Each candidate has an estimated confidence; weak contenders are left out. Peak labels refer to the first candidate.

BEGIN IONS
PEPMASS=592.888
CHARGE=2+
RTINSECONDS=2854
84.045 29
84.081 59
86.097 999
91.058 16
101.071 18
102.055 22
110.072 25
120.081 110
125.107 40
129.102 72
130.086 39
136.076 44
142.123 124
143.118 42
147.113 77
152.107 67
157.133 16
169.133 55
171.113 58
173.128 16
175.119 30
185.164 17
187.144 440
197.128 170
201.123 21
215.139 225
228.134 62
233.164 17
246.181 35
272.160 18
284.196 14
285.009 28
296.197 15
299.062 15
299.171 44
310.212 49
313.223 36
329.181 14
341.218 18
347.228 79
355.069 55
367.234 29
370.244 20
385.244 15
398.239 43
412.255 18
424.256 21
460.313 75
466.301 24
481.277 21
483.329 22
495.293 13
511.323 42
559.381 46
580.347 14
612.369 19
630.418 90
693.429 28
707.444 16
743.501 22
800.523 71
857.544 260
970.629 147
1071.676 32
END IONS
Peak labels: 147.11 y1 +K, 246.18 y2 +V, 347.23 y3 +T, 460.31 y4 +L, 559.38 y5 +V, 630.42 y6 +A, 743.50 y7 +L, 800.52 y8 +G, 857.54 y9 +G, 970.63 y10 +L, 1071.68 y11 +T, 215.14 b2 +LT, 385.24 b4 +LG, 129.10 y1-H2O, 130.09 y1-NH3, 197.13 b2-H2O, 310.21 b3-H2O, 367.23 b4-H2O, 424.26 b5-H2O, 707.44 b8-H2O, 187.14 a2, 143.12 LG-CO internal, 171.11 LG internal, 173.13 TV-CO internal, 201.12 TV internal, 228.13 LGG internal, 272.16 TLG internal, 284.20 LAV internal, 299.17 GGLA internal, 329.18 TLGG internal, 341.22 LGGL internal, 84.08 imm K-NH3, 86.10 imm L/I
Best hit: LTLGGLAVLTVK
Confidence: 99%
Modified residues: none
Monoisotopic mass: 1183.7540 Da
Intensity explained: 76%
Bonds covered: 11 of 11
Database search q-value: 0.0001
Organism: Roseburia intestinalis
Order not fixed by the main ion series: none

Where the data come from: Sample organism: Roseburia intestinalis L1-82. Cleavage enzyme: trypsin. The measurements used Q Exactive as the mass spectrometer and HCD for fragmentation.